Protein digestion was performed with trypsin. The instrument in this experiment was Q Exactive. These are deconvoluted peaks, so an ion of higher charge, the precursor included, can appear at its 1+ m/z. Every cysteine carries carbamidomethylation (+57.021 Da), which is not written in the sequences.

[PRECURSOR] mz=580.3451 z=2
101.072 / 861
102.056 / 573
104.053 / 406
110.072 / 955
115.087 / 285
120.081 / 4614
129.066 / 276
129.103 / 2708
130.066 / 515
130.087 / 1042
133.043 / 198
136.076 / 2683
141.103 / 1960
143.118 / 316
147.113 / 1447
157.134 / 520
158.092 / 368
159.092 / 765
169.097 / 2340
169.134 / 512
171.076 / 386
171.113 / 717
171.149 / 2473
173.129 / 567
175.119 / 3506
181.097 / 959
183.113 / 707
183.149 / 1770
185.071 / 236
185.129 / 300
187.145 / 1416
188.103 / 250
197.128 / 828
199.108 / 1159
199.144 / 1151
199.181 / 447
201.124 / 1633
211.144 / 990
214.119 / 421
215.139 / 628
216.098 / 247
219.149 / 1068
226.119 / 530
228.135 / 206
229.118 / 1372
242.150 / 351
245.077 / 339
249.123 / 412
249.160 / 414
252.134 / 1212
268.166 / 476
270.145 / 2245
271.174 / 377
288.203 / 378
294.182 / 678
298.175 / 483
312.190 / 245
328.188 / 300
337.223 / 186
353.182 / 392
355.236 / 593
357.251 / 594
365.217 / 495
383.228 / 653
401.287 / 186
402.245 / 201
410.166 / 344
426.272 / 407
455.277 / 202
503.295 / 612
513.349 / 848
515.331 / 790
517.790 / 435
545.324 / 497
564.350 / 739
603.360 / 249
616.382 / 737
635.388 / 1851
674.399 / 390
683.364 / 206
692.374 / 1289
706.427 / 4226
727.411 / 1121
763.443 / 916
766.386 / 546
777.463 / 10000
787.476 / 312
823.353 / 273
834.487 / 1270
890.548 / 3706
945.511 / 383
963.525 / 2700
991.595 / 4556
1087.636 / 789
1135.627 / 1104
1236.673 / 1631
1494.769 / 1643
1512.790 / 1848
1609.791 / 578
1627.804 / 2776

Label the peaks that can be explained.
175.119 -> y1; 288.203 -> y2; 401.287 -> y3; 564.350 -> y4; 635.388 -> y5; 706.427 -> y6; 777.463 -> y7; 890.548 -> y8; 991.595 -> y9; 169.097 -> b2; 270.145 -> b3; 383.228 -> b4; 158.092 -> y1-NH3; 271.174 -> y2-NH3; 252.134 -> b3-H2O; 365.217 -> b4-H2O; 141.103 -> a2; 242.150 -> a3; 355.236 -> a4; 214.119 -> AAA internal; 294.182 -> PTI-H2O internal; 312.190 -> PTI internal; 136.076 -> imm. Y

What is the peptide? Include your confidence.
{"APTIAAAYLIR": 0.99}

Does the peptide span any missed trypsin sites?
None were missed.